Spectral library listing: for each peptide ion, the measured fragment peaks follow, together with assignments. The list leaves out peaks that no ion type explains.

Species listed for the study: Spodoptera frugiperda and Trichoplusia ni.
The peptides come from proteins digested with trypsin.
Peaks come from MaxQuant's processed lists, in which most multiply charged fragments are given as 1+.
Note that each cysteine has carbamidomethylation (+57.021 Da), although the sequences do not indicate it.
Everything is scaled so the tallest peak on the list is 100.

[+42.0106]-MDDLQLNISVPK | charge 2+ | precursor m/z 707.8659
129.102=8 y1-H2O
146.063=15 a1
147.113=11 y1
174.059=40 b1
203.067=7 internal DD-CO
226.156=10 y2-H2O
228.135=7 internal LN
231.061=10 internal DD
242.151=7 internal LQ
244.166=100 y2
289.085=13 b2
343.234=14 y3
344.148=5 internal DDL
356.195=5 internal QLN
404.113=57 b3
430.267=15 y4
472.206=5 internal DDLQ
489.201=12 a4
517.197=46 b4
543.352=6 y5
627.253=6 b5-H2O
645.252=11 b5
657.397=18 y6
758.341=14 b6
770.476=32 y7
881.507=14 y8-NH3
898.535=21 y8
985.466=13 b8
1011.632=7 y9
Match probability: 99%